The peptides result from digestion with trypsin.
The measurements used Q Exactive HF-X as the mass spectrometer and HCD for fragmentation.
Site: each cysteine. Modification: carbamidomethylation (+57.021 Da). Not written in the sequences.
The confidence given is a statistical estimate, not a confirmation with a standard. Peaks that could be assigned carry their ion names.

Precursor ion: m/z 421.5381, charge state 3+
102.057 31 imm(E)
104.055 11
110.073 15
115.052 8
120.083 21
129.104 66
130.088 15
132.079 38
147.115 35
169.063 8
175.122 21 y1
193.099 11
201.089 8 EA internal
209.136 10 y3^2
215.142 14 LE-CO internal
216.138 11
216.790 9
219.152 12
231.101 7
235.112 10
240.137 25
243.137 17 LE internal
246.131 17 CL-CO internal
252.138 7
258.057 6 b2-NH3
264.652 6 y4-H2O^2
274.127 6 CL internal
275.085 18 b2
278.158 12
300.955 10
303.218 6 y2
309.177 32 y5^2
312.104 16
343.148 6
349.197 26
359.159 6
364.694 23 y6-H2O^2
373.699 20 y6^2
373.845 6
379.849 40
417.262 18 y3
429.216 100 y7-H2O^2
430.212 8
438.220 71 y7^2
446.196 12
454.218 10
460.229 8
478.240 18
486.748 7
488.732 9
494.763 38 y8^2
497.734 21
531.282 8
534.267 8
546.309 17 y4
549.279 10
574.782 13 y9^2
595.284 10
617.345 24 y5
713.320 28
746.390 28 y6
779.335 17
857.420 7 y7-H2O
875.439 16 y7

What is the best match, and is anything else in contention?
NCLEEAENKR (99%)

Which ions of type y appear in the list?
y1, y2, y3, y4, y5, y6, y7, y8 and y9.

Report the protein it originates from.
Tetratricopeptide repeat protein (MX635_10580, A0AAW8RF55, Carnobacterium divergens), residues 123 to 132; it is shared, with other genes numbering 1.